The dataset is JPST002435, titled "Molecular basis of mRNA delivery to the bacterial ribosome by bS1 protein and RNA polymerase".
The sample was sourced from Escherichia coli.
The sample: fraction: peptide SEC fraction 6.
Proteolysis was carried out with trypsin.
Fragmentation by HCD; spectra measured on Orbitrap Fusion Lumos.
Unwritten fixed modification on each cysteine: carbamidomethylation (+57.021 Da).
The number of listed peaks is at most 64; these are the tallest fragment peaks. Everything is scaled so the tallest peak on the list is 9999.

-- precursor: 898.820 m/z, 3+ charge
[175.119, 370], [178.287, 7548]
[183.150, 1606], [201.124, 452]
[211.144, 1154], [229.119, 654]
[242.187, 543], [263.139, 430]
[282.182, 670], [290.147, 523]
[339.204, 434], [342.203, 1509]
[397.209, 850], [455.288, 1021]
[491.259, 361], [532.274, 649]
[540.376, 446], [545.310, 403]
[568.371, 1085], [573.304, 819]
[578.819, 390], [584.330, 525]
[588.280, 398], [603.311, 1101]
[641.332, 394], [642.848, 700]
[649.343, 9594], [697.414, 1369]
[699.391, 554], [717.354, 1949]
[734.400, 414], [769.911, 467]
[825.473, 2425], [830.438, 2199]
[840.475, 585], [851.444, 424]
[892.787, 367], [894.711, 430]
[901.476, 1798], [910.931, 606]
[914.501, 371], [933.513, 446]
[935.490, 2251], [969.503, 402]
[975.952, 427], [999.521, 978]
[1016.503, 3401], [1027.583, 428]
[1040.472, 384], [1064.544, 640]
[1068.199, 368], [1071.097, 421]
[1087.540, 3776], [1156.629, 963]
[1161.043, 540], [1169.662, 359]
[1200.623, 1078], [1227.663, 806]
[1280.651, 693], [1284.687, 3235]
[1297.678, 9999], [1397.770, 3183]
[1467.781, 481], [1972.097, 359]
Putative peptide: IDILLEQPAYAGLPIADALNAELDR (confident, 99%)
Modifications: none
Formula: C121H196N30O39
Explained intensity: 77%
Source protein: Regulator of nucleoside diphosphate kinase (rnk, P0AFW6)
Position in protein: 16-40
Residues the ladder does not order: I1-D2, P8-A9, E22-L23
Peak labels:
[175.119, 370] [y1], [178.287, 7548] [?]
[183.150, 1606] [LP-CO internal], [201.124, 452] [a2]
[211.144, 1154] [LP internal], [229.119, 654] [b2]
[242.187, 543] [?], [263.139, 430] [?]
[282.182, 670] [PIA internal], [290.147, 523] [y2]
[339.204, 434] [AGLP internal], [342.203, 1509] [b3]
[397.209, 850] [PIAD internal], [455.288, 1021] [b4]
[491.259, 361] [?], [532.274, 649] [y4]
[540.376, 446] [a5], [545.310, 403] [?]
[568.371, 1085] [b5], [573.304, 819] [PAYAGL internal]
[578.819, 390] [?], [584.330, 525] [?]
[588.280, 398] [?], [603.311, 1101] [y5]
[641.332, 394] [?], [642.848, 700] [?]
[649.343, 9594] [y12²⁺], [697.414, 1369] [b6]
[699.391, 554] [?], [717.354, 1949] [y6]
[734.400, 414] [y14²⁺], [769.911, 467] [y15²⁺]
[825.473, 2425] [b7], [830.438, 2199] [y7]
[840.475, 585] [?], [851.444, 424] [y16²⁺]
[892.787, 367] [?], [894.711, 430] [?]
[901.476, 1798] [y8], [910.931, 606] [?]
[914.501, 371] [?], [933.513, 446] [?]
[935.490, 2251] [y18²⁺], [969.503, 402] [?]
[975.952, 427] [?], [999.521, 978] [y19²⁺]
[1016.503, 3401] [y9], [1027.583, 428] [?]
[1040.472, 384] [?], [1064.544, 640] [?]
[1068.199, 368] [?], [1071.097, 421] [?]
[1087.540, 3776] [y10], [1156.629, 963] [b10]
[1161.043, 540] [?], [1169.662, 359] [?]
[1200.623, 1078] [y11], [1227.663, 806] [b11]
[1280.651, 693] [y12-NH3], [1284.687, 3235] [b12]
[1297.678, 9999] [y12], [1397.770, 3183] [b13]
[1467.781, 481] [y14], [1972.097, 359] [?]